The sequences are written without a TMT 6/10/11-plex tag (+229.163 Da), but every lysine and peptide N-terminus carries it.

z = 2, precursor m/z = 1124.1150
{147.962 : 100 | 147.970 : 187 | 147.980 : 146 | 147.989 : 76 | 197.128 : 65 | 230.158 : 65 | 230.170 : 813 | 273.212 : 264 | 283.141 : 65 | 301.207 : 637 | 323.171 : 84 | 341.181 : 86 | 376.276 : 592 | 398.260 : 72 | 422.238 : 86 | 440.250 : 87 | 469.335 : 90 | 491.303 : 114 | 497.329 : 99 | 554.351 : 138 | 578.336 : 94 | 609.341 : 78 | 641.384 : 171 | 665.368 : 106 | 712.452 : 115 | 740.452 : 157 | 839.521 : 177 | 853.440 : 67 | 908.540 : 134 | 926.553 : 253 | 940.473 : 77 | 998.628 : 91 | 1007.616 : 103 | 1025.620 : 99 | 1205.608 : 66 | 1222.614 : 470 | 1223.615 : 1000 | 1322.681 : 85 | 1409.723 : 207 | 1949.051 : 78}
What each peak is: int. PV 197.128; tag ion 230.170; a1 273.212; int. PGQ 283.141; b1 301.207; int. PVGS 341.181; y1 376.276; b2 398.260; int. PVGSV 440.250; a3 469.335; y2 491.303; b3 497.329; b4 554.351; y3 578.336; b5 641.384; y4 665.368; a6 712.452; b6 740.452; b7 839.521; y6 853.440; b8-18 908.540; b8 926.553; y7 940.473; b9-18 1007.616; b9 1025.620; y10 1222.614
Top candidate: APVGSVVSVPGQSSTSSDK, firm, 99%
Calculated monoisotopic mass: 2246.2160 Da
Precursor mass error: -0.2 ppm
Explained intensity: 69%
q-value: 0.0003
Protein: Arf-GAP domain and FG repeat-containing protein 1 (AGFG1, A0A8C0PPU6)

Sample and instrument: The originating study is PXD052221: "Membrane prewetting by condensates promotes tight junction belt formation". Sample species: Canis lupus familiaris. Recorded for this sample: strain: MDCK-II. The peptides result from digestion with trypsin. Spectra were acquired on Orbitrap Fusion Lumos.